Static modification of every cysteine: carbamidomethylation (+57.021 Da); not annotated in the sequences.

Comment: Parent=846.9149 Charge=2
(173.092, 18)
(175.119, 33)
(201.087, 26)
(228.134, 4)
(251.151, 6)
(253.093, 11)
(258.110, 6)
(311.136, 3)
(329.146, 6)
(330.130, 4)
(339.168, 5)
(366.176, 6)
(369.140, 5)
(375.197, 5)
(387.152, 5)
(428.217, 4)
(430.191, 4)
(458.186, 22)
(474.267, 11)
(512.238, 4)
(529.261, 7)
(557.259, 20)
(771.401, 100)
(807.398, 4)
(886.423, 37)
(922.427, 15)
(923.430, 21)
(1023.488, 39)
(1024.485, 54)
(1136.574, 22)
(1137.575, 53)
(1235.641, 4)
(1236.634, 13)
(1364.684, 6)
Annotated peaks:
175.119 → y1
375.197 → y3
474.267 → y4
771.401 → y7
886.423 → y8
1023.488 → y9
1136.574 → y10
1235.641 → y11
201.087 → b2
330.130 → b3
387.152 → b4
458.186 → b5
557.259 → b6
807.398 → b8
922.427 → b9
369.140 → b4-H2O
173.092 → a2
430.191 → a5
529.261 → a6
228.134 → int. GAV
251.151 → int. LH
253.093 → int. HD
258.110 → int. EGA
366.176 → int. LHD
Candidate sequences:
  AEEGAVLHDPAEVAER (0.99)
PTMs: none | Monoisotopic mass: 1691.8115 Da | Precursor mass error: +2.2 ppm | Share of listed intensity explained: 71% | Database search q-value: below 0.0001 | Residues the ladder does not order: A1-E2, P10-E12, A14-E15

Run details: Organism: Microbacterium sp. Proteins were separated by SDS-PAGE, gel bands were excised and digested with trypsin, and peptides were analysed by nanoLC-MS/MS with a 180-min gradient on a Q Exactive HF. Conditions of this sample: strain: HG3. Enzyme used for proteolysis: trypsin. MS used: Q Exactive HF.